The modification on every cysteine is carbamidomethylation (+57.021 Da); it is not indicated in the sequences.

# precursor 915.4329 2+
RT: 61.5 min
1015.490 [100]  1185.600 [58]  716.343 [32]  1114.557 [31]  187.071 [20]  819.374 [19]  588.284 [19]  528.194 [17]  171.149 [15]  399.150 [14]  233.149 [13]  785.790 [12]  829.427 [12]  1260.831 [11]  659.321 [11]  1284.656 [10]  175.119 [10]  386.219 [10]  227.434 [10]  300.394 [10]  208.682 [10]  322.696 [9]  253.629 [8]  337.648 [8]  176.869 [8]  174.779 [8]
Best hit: ETGEEVAVGELGAGGGGAGGR (confidence 0.90)
PTMs: none
Formula: C73H120N24O31
Calculated monoisotopic mass: 1828.8551 Da
Bond coverage: 9 of 20
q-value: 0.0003
Peak assignments:
175.119 → y1
187.071 → int. GE
399.150 → b4-H2O
528.194 → b5-H2O
588.284 → y8
659.321 → y9
716.343 → y10
829.427 → y11
1015.490 → y13
1114.557 → y14
1185.600 → y15
1284.656 → y16

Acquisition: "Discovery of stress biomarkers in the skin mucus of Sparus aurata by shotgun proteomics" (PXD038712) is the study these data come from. Sample species: Sparus aurata. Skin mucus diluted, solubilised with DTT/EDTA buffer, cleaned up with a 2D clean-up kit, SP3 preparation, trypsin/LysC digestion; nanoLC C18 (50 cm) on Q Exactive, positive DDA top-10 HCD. Cleavage enzyme: trypsin. Tandem mass spectra were obtained on Q Exactive.